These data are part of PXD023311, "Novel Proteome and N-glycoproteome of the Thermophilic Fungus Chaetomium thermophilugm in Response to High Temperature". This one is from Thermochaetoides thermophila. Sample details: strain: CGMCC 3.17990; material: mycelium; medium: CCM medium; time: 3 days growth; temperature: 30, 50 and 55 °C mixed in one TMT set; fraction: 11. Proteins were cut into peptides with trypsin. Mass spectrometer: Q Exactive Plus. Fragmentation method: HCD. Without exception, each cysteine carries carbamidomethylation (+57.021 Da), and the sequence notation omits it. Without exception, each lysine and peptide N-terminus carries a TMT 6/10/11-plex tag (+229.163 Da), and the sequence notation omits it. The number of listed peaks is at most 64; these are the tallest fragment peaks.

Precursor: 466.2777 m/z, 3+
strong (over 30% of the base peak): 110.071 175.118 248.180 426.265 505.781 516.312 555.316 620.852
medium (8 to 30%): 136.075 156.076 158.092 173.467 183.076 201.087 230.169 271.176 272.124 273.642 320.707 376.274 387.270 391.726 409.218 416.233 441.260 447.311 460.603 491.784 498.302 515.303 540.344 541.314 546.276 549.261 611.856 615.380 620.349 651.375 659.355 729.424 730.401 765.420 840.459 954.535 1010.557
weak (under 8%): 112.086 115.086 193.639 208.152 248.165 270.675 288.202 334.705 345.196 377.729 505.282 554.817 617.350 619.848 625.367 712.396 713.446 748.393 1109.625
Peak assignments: 175.118 (y1 +R), 288.202 (y2 +L), 387.270 (y3 +V), 516.312 (y4 +E), 615.380 (y5 +V), 729.424 (y6 +N), 954.535 (y8 +PQ), 193.639 (b1(2+) +R), 540.344 (b3 +GP), 270.675 (b3(2+)), 334.705 (b4(2+) +Q), 391.726 (b5(2+) +N), 441.260 (b6(2+) +V), 1010.557 (b7 +E), 505.781 (b7(2+)), 1109.625 (b8 +V), 555.316 (b8(2+)), 611.856 (b9(2+) +L), 158.092 (y1-17), 271.176 (y2-17), 498.302 (y4-18), 712.396 (y6-17), 840.459 (y7-17), 426.265 (b2-17), 651.375 (b4-17), 765.420 (b5-17), 460.603 (p-17(3+)), 112.086 (R-17 immonium), 230.169 (whole tag)
Plausible peptides:
1. RGPQNVEVLR	very strong, 99%
Calculated monoisotopic mass: 1395.8149 Da
Error: -2.6 ppm
Bond coverage: 9 of 9
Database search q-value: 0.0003
Protein's organism: Chaetomium thermophilum
Measured neutral mass: 1395.811 Da
Order not fixed by the main ion series: none